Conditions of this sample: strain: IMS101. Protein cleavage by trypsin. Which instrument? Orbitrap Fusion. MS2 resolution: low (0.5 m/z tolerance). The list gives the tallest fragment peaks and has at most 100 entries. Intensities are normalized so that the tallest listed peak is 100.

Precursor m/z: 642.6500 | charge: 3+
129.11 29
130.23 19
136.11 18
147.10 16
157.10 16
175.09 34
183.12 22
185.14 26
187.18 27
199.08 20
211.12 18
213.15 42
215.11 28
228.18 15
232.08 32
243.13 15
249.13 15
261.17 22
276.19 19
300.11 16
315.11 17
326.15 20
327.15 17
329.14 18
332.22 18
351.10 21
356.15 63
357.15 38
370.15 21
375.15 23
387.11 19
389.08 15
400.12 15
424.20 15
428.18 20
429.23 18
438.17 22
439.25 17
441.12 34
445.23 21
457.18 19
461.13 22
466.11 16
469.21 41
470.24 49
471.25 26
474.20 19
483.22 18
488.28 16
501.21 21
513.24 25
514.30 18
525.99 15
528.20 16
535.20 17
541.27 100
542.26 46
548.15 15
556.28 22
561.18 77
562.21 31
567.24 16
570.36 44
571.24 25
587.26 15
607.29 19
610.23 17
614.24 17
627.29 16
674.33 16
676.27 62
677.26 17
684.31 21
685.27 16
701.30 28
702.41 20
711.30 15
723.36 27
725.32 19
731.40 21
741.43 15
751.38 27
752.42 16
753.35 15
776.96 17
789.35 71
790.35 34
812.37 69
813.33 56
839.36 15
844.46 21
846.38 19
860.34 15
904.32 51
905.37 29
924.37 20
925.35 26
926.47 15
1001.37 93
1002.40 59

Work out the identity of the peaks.
175.09 -> y1 +R, 387.11 -> y3 +PD, 474.20 -> y4 +S, 561.18 -> y5 +S, 676.27 -> y6 +D, 789.35 -> y7 +L, 904.32 -> y8 +D, 1001.37 -> y9 +P, 501.21 -> y9++, 356.15 -> b3 +AFH, 469.21 -> b4 +I, 556.28 -> b5 +S, 627.29 -> b6 +A, 684.31 -> b7 +G, 812.37 -> b8 +Q, 157.10 -> y1-H2O, 370.15 -> y3-NH3, 457.18 -> y4-NH3, 562.21 -> y5 isotope, 677.26 -> y6 isotope, 790.35 -> y7 isotope, 905.37 -> y8 isotope, 1002.40 -> y9 isotope

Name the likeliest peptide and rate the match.
- AFHISAGQLPDLDSSPDR [very strong, 99%]

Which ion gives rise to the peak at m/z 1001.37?
m/z: 1001.37 | Ion: y9 | Description: the last 9 residues (PDLDSSPDR), charge 1+